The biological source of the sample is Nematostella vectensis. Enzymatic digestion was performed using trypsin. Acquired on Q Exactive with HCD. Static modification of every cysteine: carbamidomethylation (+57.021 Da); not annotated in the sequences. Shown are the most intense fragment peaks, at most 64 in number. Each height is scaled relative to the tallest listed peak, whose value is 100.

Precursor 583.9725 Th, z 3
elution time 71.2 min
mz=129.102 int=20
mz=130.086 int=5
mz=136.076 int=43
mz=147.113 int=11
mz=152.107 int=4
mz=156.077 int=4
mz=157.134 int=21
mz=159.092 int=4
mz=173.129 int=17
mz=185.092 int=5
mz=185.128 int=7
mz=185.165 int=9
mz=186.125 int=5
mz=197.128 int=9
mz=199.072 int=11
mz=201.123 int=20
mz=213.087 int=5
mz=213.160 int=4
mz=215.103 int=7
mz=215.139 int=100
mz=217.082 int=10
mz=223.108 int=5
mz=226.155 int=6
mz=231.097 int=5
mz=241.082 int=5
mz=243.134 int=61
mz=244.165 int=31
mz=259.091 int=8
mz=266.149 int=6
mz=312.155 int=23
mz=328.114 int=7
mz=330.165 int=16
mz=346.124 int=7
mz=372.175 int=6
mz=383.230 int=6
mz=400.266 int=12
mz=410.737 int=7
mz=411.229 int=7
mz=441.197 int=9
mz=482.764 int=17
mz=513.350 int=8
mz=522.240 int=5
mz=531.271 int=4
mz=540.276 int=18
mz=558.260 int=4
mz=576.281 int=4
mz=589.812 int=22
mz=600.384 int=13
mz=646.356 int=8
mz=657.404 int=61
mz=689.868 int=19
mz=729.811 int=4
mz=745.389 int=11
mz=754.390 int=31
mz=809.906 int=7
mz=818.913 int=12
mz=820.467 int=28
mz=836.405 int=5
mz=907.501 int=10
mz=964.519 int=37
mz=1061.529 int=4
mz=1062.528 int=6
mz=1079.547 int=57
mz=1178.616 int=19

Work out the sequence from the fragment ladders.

Precursor at m/z 583.9725 and 3+, hence neutral mass 1748.896 Da.

y series (read from the C-terminus; start 19.018, water plus a proton):
y1 147.113: +128.095 = K
y2 244.165: +97.052 = P
y3 400.266: +156.101 = R
y4 513.350: +113.084 = L/I
y5 600.384: +87.034 = S
y6 657.404: +57.020 = G
y7 820.467: +163.063 = Y
y8 907.501: +87.034 = S
y9 964.519: +57.018 = G
y10 1079.547: +115.028 = D
y11 1178.616: +99.069 = V
Delta (MH+ - last y): 571.29 = a gap (residues unknown)

Take a proton (1.007) as the start and read the b series from the N-terminus:
b2 243.134: +242.127 = possibly E + L/I, or K + N
b3 372.175: +129.041 = E

From b 372.175, y 1178.616 and the neutral mass: 200.12 = possibly L/I + S, or T + V

Partial sequence: <gap 242.127>E<gap 200.12>VDGSYGSLRPK. L = Leu or Ile.

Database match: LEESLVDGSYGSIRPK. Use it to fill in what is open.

LE accounts for the 242.127 gap (calc. 242.127).
SL accounts for the 200.12 gap (calc. 200.116).
Total: 1748.894 Da calculated, 1748.896 Da from the precursor.

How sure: 99%
Fragment assignments: 147.113 is y1 +K, 244.165 is y2 +P, 400.266 is y3 +R, 513.350 is y4 +I, 600.384 is y5 +S, 657.404 is y6 +G, 820.467 is y7 +Y, 410.737 is y7^2, 907.501 is y8 +S, 964.519 is y9 +G, 482.764 is y9^2, 1079.547 is y10 +D, 540.276 is y10^2, 1178.616 is y11 +V, 589.812 is y11^2, 646.356 is y12^2 +L, 689.868 is y13^2 +S, 754.390 is y14^2 +E, 818.913 is y15^2 +E, 243.134 is b2 +LE, 372.175 is b3 +E, 129.102 is y1-H2O, 130.086 is y1-NH3, 226.155 is y2-H2O, 1061.529 is y10-H2O, 1062.528 is y10-NH3, 531.271 is y10-H2O^2, 745.389 is y14-H2O^2, 809.906 is y15-H2O^2, 441.197 is b4-H2O, 215.139 is a2, 173.129 is internal SL-CO, 185.165 is internal LV-CO, 199.072 is internal ES-H2O, 201.123 is internal SL, 213.160 is internal LV, 215.103 is internal VD, 217.082 is internal ES, 231.097 is internal EE-CO, 241.082 is internal EE-H2O, 259.091 is internal EE, 312.155 is internal ESL-H2O, 328.114 is internal EES-H2O, 330.165 is internal ESL, 346.124 is internal EES, 136.076 is Y immonium